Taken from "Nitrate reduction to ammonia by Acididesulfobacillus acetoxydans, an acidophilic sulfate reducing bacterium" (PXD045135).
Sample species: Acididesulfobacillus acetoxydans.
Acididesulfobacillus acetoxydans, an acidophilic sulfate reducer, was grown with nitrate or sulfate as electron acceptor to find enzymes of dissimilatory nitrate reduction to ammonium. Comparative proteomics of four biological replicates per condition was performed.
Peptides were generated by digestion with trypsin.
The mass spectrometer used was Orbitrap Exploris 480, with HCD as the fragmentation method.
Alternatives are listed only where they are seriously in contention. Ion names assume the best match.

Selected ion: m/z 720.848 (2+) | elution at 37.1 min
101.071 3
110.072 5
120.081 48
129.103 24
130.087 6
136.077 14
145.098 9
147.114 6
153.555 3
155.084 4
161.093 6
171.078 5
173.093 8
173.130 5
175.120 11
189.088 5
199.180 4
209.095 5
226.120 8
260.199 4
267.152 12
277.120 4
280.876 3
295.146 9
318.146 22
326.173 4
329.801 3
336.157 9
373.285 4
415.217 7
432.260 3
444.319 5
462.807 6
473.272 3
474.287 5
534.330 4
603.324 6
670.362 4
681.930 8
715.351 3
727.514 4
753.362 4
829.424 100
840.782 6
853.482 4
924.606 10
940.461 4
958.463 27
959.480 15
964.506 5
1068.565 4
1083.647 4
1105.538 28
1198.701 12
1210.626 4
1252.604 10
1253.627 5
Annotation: 175.120 = y(1) +R, 474.287 = y(3) +LW, 603.324 = y(4) +E, 829.424 = y(6) +PE, 415.217 = y(6)²⁺, 958.463 = y(7) +E, 1105.538 = y(8) +F, 1252.604 = y(9) +F, 189.088 = b(2) +ST, 336.157 = b(3) +F, 715.351 = y(5)-NH3, 940.461 = y(7)-H2O, 171.078 = b(2)-H2O, 318.146 = b(3)-H2O, 161.093 = a(2), 267.152 = int FF-CO, 277.120 = int FE, 295.146 = int FF, 120.081 = Imm-F
Possible identities: {"STFFEPEELWR": "secure"}
Modifications: none | Matched intensity: 58% | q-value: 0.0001 | From protein: Aldolase-type TIM barrel (DEACI_4111, A0A8S0W5L8) | Residues: 54-64 | Taxon: Acididesulfobacillus acetoxydans | Measured neutral mass: 1439.681 Da